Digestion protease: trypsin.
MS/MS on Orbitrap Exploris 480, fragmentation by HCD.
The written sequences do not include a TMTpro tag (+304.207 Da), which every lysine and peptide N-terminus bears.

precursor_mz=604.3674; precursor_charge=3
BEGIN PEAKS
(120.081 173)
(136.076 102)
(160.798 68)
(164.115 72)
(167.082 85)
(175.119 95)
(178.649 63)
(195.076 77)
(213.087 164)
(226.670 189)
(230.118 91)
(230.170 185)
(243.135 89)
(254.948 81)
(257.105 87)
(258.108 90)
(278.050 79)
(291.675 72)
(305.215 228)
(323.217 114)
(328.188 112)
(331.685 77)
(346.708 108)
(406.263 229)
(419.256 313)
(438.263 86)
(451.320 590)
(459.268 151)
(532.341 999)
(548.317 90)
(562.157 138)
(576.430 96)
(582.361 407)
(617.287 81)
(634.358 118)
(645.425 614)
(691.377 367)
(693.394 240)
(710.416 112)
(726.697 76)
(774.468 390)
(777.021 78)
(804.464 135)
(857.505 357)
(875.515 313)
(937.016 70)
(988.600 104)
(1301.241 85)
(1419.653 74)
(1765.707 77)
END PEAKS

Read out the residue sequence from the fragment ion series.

The 3+ precursor ion, m/z 604.3674, has neutral mass 1810.080 Da.

y ions read from the C-terminal end; the starting point is water plus a proton (19.018):
y1 451.320: +432.302 = K(+304.21)
y2 582.361: +131.041 = M
y3 710.416: +128.055 = Q
From the last y ion up to MH+: 1100.67 = an unassigned stretch

Start at 1.007 (a proton) and follow the b series from the N-terminus:
b1 419.256: +418.249 = N with the terminal +304.21
b2 532.341: +113.085 = L/I
b3 645.425: +113.084 = L/I
b4 774.468: +129.043 = E
b5 875.515: +101.047 = T
b6 988.600: +113.085 = L/I

Between the cleavages of b 988.600 and y 710.416, by the precursor mass: 113.08 = L/I

Sequence matched: NILETLLQMK (theoretical mass 1810.088 Da). These steps cannot tell L from I.

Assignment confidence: 0.99
Labelled peaks: 532.341 = b2; 645.425 = b3; 451.320 = y1; 582.361 = y2; 774.468 = b4; 857.505 = b5-H2O; 419.256 = b1; 875.515 = b5; 693.394 = y3-NH3; 305.215 = cleaved tag; 710.416 = y3; 988.600 = b6; 243.135 = internal LE